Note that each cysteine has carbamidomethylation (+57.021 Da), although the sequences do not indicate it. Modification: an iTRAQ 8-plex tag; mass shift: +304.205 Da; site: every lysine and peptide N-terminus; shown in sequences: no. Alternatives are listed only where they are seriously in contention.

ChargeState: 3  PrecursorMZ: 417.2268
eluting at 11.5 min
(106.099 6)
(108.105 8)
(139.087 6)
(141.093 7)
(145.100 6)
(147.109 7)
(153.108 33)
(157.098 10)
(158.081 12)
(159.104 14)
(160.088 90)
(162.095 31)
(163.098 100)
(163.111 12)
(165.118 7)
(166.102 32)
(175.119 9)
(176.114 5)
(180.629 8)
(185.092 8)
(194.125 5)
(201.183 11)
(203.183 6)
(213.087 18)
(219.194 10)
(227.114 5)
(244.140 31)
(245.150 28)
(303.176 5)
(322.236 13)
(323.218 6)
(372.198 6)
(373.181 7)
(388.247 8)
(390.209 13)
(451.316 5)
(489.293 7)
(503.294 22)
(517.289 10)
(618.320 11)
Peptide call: TEPDIQSR
How sure: very high, 98%
Alternatives: none found
Modifications: only the fixed ones
Chemical formula: C45[13C]7H88N15[15N]O19
Calculated monoisotopic mass: 1248.6617 Da
Mass error: -2.5 ppm
Bond coverage: 4 of 7
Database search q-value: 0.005
Protein: Phycobiliprotein ApcE (apcE, B0JW16)
Location: 707-714
Organism: Microcystis aeruginosa
Peak assignments:
mz,ion
244.140,y2-H2O
503.294,y4
390.209,y3
618.320,y5
517.289,b2-H2O
175.119,y1
373.181,y3-NH3
372.198,y3-H2O

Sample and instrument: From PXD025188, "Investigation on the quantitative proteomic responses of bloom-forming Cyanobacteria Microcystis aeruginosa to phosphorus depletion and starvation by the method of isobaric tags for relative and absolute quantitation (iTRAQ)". The sample derives from Microcystis aeruginosa. Sample details: strain: FACHB-905; material: cells; medium: BG-11 with varied phosphorus; time: 7 days; mixed conditions: phosphorus 5.4 mg/L (2 replicates), 0.054 mg/L (3 replicates), 0 mg/L (3 replicates); fraction: SCX fraction 5. Enzymatic digestion was performed using trypsin. Spectra were recorded on Q Exactive HF using HCD fragmentation.